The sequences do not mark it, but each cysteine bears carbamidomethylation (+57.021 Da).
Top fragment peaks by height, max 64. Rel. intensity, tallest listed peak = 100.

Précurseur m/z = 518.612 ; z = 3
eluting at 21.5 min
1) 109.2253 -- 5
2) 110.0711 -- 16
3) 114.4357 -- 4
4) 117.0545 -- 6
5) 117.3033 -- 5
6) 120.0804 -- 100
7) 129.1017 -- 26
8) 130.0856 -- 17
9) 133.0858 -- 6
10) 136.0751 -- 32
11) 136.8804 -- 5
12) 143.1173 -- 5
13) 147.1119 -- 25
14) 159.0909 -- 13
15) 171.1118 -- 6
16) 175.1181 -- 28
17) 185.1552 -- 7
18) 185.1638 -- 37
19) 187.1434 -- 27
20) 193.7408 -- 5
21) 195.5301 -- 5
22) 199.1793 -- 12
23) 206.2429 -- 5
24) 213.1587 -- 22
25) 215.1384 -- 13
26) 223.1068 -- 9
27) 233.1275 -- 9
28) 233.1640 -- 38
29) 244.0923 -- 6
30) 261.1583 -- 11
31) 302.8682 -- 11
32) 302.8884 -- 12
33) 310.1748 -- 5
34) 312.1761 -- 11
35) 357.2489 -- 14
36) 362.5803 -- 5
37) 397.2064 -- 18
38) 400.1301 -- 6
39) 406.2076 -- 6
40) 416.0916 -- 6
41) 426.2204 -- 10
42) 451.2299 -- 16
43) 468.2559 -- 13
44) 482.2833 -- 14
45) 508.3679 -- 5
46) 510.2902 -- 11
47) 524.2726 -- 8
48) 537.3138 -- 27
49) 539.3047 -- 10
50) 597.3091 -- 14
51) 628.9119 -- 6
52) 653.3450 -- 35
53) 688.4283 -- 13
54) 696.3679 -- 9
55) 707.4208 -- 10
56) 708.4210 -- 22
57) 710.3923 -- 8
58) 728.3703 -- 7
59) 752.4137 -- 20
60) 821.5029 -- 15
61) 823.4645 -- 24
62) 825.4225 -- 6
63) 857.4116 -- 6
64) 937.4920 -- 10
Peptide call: FLLDQNAVNINHR
Conf.: 0.99
Also possible: -
Modifications: none
Chemical formula: C68H108N22O20
Theoretical neutral mass: 1552.8110 Da
Cleavages seen: 8 of 12
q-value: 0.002
Protein: Serine/threonine-protein kinase TNNI3K (Tnni3k, Q5GIG6)
Protein positions: 323-335
Organism: Mus musculus
Neutral mass: 1552.814 Da
Interpreted peaks: 120.0804 immonium F, 233.1640 a2, 653.3450 y5, 175.1181 y1, 752.4137 y6, 110.0711 immonium H, 312.1761 y2, 261.1583 b2, 937.4920 y8, 426.2204 y3, 539.3047 y4

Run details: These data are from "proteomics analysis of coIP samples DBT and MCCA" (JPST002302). The sample is from Mus musculus. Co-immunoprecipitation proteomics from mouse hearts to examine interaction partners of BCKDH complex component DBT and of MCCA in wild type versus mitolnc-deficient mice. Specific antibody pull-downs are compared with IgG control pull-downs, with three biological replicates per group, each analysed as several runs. Sample conditions: treatment: anti-DBT antibody pull-down. Enzyme used for proteolysis: trypsin. Fragmentation was carried out by HCD, with Q Exactive as the instrument.